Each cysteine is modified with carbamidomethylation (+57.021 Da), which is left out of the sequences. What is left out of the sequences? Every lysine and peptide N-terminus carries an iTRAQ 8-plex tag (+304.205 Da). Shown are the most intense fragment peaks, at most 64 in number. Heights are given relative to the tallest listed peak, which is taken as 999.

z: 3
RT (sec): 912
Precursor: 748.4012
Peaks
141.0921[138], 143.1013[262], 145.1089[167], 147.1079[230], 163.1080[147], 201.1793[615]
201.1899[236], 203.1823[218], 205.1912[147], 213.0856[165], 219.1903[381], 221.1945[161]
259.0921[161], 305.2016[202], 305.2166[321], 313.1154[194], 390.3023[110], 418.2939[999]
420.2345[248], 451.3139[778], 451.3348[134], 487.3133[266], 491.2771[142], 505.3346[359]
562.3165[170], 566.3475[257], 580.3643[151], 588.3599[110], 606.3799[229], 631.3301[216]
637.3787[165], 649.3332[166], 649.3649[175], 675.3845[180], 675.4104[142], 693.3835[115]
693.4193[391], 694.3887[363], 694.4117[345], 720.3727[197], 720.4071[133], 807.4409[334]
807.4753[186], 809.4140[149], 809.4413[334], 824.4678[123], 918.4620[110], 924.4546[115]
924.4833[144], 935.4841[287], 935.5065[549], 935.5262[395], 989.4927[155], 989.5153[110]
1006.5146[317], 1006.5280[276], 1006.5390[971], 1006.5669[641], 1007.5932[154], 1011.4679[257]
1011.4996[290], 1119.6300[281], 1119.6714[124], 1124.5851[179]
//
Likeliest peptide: LSTSNQAILSDN(deam)GADK
Match confidence: 99%
Modifications: deamidation on N12 | Calculated mass: 2242.1902 Da | Mass error: -3.8 ppm | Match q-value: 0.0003 | Measured neutral mass: 2242.182 Da
What each peak is: {"a1": 390.3023, "b1": 418.2939, "y1": 451.3139, "b2-H2O": 487.3133, "b2": 505.3346, "y2": 566.3475, "b3-H2O": 588.3599, "b3": 606.3799, "y3": 637.3787, "b4-H2O": 675.4104, "b4": 693.4193, "y4": 694.4117, "b5": 807.4409, "y5": 809.4413, "y6": 924.4546, "b6": 935.5065, "b7-NH3": 989.5153, "b7": 1006.5390, "y7": 1011.4996, "b8": 1119.6300, "y8": 1124.5851}

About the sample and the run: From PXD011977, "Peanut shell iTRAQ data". The origin of the sample is Arachis hypogaea. Sample details: run type: fraction series; material: shell; extract: high-pH reversed-phase peptide fraction; itraq channels: mixed treatment conditions. The digestion used trypsin. The instrument in this experiment was TripleTOF 5600.